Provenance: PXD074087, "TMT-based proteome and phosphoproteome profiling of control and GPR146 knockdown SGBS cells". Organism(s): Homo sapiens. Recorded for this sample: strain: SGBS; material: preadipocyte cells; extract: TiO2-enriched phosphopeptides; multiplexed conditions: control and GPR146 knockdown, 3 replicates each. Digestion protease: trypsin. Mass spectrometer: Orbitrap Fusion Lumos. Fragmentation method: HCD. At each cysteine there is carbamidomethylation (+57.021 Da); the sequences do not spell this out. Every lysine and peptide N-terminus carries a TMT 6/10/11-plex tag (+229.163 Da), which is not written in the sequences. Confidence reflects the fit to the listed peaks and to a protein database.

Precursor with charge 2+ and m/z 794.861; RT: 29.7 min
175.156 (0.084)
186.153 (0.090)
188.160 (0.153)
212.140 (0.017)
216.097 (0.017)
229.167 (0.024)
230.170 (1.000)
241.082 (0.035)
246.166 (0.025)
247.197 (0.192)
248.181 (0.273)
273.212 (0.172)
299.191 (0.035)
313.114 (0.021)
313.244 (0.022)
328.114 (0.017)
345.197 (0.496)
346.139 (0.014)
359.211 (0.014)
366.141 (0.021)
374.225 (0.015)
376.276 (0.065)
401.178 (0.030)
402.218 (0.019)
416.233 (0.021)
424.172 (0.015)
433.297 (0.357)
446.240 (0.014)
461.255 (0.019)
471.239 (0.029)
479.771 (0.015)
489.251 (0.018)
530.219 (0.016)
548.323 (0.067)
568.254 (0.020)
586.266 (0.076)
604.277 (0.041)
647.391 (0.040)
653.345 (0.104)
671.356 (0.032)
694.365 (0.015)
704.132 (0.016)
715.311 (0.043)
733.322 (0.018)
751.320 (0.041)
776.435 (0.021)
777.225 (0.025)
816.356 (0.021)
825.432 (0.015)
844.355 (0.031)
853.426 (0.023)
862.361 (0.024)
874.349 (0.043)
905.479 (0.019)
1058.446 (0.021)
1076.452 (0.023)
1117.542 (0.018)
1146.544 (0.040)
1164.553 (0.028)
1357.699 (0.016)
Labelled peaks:
230.170	cleaved tag
345.197	b1
374.225	a2
376.276	y1
402.218	b2
433.297	y2
471.239	b3-98
548.323	y3
586.266	b4-98
647.391	y4
715.311	b5-98
776.435	y5
844.355	b6-98
905.479	y6
1058.446	b8-98
1146.544	y9-98
Rank 1: DGS[Phospho]DEEVDGK, secure, 99%
Calculated mass: 1587.7071 Da
Cleavages seen: 8 of 9
Protein match: Myosin-9 (MYH9, P35579)
Peptide ends: one end was not made by the enzyme
Order not shown by the fragments: S3-D4